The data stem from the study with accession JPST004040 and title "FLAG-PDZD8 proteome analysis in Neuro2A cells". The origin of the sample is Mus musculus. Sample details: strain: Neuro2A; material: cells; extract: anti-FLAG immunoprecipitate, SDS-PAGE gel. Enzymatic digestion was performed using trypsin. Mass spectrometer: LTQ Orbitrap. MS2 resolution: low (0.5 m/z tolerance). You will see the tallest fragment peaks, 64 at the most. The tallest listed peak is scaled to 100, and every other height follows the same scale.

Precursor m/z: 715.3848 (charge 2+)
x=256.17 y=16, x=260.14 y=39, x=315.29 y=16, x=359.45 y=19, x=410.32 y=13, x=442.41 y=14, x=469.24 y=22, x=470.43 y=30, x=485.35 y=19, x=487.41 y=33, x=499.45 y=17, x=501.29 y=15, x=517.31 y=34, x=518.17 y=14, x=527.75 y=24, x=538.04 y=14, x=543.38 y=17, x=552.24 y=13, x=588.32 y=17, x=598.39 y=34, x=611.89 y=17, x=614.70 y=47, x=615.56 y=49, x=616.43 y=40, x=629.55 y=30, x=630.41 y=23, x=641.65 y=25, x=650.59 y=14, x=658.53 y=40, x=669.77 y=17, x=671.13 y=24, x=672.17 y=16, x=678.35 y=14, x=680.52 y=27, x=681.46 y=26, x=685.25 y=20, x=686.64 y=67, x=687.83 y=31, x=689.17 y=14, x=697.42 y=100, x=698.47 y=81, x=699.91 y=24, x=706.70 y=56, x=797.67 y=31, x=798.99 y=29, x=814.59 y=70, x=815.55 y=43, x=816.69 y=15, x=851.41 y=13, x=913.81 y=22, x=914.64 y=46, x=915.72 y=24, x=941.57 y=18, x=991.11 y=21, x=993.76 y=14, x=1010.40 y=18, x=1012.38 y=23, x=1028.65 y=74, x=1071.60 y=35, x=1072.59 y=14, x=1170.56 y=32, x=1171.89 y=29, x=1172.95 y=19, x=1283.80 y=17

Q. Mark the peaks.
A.
b(3)-H2O: 256.17
y(2): 260.14
y(3): 359.45
y(4)-NH3: 470.43
y(4): 487.41
b(5)-H2O: 499.45
b(5): 517.31
b(5) iso1: 518.17
b(6)-H2O or y(5)-NH3: 598.39
y(11)^2: 614.70
y(5): 615.56
y(6): 686.64
y(6) iso1: 687.83
parent-H2O^2: 706.70
y(7): 814.59
y(7) iso1: 815.55
y(8): 913.81
y(9): 1028.65
b(10): 1071.60
b(10) iso1: 1072.59
b(11): 1170.56
b(12): 1283.80

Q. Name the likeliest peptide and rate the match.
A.
1) DSAQDVQAKQVLK (very strong)

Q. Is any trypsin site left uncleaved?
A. It contains 1, located after K9.

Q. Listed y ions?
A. y2, y3, y4, y5, y6, y7, y8, y9 and y11.

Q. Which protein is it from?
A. Protein flightless-1 homolog (Flii, Q9JJ28), residues 435 to 447.